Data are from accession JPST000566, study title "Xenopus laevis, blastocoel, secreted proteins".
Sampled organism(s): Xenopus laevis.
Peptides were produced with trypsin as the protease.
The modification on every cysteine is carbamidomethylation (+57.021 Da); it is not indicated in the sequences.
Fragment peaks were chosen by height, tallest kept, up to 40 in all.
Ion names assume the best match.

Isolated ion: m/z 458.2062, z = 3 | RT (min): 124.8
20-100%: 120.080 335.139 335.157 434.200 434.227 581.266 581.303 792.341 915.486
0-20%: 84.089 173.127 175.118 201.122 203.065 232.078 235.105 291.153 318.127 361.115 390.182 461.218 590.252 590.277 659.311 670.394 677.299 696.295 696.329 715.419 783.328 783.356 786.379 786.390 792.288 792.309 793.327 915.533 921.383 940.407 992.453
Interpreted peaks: 175.118 -> y1 +R, 335.157 -> y2 +C, 434.227 -> y3 +V, 581.303 -> y4 +F, 291.153 -> y4²⁺, 696.329 -> y5 +D, 783.356 -> y6 +S, 390.182 -> b3 +KTC, 461.218 -> b4 +A, 590.252 -> b5 +E, 677.299 -> b6 +S, 792.309 -> b7 +D, 318.127 -> y2-NH3, 659.311 -> b6-H2O, 921.383 -> b8-H2O, 203.065 -> int(SD), 232.078 -> int(CA), 120.080 -> F immonium
Assignment: KTCAESDFVCR (high, 99%)
Modified residues: only the fixed ones; Matched intensity: 54%; Cleavages seen: 8 of 10; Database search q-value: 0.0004